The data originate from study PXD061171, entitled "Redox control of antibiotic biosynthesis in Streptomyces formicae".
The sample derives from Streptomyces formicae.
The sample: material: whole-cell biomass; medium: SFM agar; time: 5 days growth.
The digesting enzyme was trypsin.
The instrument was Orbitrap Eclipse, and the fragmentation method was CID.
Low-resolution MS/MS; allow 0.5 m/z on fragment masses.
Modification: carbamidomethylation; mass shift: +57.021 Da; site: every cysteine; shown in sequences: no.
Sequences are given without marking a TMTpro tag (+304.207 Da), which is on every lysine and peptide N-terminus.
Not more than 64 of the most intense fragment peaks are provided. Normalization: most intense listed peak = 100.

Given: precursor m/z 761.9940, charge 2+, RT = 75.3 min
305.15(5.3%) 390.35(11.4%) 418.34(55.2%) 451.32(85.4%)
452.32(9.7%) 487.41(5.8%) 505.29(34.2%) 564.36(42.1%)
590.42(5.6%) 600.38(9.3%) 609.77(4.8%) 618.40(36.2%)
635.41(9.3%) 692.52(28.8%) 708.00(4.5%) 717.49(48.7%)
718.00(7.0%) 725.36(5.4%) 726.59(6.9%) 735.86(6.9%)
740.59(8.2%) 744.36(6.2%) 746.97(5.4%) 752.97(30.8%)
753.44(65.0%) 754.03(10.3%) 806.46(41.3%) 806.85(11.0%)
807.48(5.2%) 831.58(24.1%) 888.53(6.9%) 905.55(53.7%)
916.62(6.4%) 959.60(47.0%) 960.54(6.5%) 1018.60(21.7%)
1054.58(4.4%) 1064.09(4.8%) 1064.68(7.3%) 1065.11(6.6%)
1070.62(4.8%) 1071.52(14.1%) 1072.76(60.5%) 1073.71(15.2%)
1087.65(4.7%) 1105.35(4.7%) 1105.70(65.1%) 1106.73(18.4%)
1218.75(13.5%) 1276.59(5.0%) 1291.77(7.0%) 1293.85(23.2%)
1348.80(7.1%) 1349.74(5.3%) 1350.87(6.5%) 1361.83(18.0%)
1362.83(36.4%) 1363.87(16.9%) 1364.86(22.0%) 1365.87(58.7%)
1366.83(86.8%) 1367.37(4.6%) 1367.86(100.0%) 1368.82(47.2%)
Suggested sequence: LSIVNGAIK
Certainty: almost certain, 99%
Modified residues: only the fixed ones
Molecular formula: C57[13C]14H125N13[15N]4O18
Theoretical neutral mass: 1521.9740 Da
Precursor error: -0.3 ppm
Explained intensity: 54%
Backbone bonds with an ion: 8 of 8
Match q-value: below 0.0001
Precursor neutral mass: 1521.973 Da
Labelled peaks: 451.32 (y(1)+), 1105.70 (y(8)+), 1072.76 (b(8)+), 418.34 (b(1)+), 905.55 (y(6)+), 717.49 (b(4)+), 959.60 (b(7)+), 564.36 (y(2)+), 806.46 (y(5)+), 618.40 (b(3)+), 505.29 (b(2)+), 752.97 (precursor-H2O++), 692.52 (y(4)+), 831.58 (b(5)+), 1018.60 (y(7)+), 1106.73 (y(8)+ M+1), 1073.71 (b(8)+ M+1), 390.35 (a(1)+), 452.32 (y(1)+ M+1), 635.41 (y(3)+), 600.38 (b(3)-H2O+), 960.54 (b(7)+ M+1), 487.41 (b(2)-H2O+), 590.42 (a(3)+), 1087.65 (y(8)-H2O+), 1054.58 (b(8)-H2O+)